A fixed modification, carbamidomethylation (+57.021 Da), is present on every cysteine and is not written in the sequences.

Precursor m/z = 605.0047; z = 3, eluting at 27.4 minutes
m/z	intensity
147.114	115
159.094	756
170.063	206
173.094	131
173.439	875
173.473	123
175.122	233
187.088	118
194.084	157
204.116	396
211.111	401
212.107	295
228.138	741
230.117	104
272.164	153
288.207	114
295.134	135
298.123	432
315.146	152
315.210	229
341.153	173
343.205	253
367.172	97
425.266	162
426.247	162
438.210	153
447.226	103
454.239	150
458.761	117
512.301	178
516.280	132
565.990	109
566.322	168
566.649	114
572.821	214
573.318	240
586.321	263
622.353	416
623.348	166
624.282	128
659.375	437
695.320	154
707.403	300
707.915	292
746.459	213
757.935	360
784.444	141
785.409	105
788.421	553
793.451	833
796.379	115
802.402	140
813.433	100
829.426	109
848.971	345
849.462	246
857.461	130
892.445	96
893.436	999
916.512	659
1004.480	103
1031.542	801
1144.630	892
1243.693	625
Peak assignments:
1144.630: y9
793.451: y14++
1031.542: y8
228.138: b2
916.512: y7
1243.693: y10
788.421: y6
659.375: y5
622.353: y10++
211.111: b2-NH3
757.935: y13++
848.971: y15-NH3++
707.403: y12++
212.107: internal ATG-H2O
343.205: internal ATGI
573.318: y9++ isotope
175.122: y1
572.821: y9++
512.301: y4
425.266: y3
272.164: internal TGI
784.444: y14-H2O++
516.280: y8++
173.094: internal AT
458.761: y7++
288.207: y2
230.117: internal ATG
Proposed peptide: VQATGIVLDKEFSHLR
Probability correct: 0.99
Mods: none
Elemental formula: C81H133N23O24
Calculated monoisotopic mass: 1811.9894 Da
Share of listed intensity explained: 54%
Bond coverage: 13 of 15
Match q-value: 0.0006
From protein: Outer membrane autotransporter barrel domain protein (HMPREF0397_0489, D5RBA4)
Position in protein: 3483-3498
Species: Fusobacterium nucleatum
Stretches of unproven order: V1-Q2, G5-I6

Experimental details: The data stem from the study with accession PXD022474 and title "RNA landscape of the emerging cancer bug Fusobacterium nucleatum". Taxonomy: Fusobacterium nucleatum subsp. nucleatum ATCC 23726. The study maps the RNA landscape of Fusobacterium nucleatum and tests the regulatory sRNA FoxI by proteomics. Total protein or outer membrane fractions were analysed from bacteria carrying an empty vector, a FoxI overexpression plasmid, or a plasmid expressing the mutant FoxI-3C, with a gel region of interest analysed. Experimental condition: strain: ATCC 23726. Enzymatic digestion was performed using trypsin. Instrument: Orbitrap Fusion, HCD.